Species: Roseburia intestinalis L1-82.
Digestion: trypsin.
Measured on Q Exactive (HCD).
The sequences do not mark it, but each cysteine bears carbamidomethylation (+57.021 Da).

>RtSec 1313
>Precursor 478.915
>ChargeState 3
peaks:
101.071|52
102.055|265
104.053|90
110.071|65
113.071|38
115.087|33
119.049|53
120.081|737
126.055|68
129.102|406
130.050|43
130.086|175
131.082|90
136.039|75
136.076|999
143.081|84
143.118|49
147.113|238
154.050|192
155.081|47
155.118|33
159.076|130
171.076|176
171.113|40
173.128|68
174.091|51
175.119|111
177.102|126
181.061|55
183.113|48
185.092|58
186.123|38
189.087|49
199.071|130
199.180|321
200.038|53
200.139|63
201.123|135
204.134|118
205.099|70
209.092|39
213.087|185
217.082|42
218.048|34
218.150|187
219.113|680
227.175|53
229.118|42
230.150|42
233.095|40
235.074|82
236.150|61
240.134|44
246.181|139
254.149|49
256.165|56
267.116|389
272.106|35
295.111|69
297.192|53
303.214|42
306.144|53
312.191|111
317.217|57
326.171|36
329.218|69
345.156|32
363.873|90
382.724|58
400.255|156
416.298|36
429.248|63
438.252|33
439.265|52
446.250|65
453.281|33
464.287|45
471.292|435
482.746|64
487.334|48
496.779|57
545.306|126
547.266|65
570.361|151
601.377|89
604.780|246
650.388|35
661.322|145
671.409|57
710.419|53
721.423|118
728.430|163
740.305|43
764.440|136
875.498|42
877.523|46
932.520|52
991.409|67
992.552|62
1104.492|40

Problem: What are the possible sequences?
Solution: ESEPDIYNAIKR - very high, 99%

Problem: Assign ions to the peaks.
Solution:
102.06,a1
136.08,Y immonium
175.12,y1
189.09,a2
199.07,b2-H2O
200.14,y3-NH3++
217.08,b2
303.21,y2
326.17,internal PDI
363.87,y9+++
382.72,y6++
416.30,y3
439.27,y7++
487.33,y4
496.78,y8++
545.31,y9++
601.38,y5
764.44,y6
877.52,y7
992.55,y8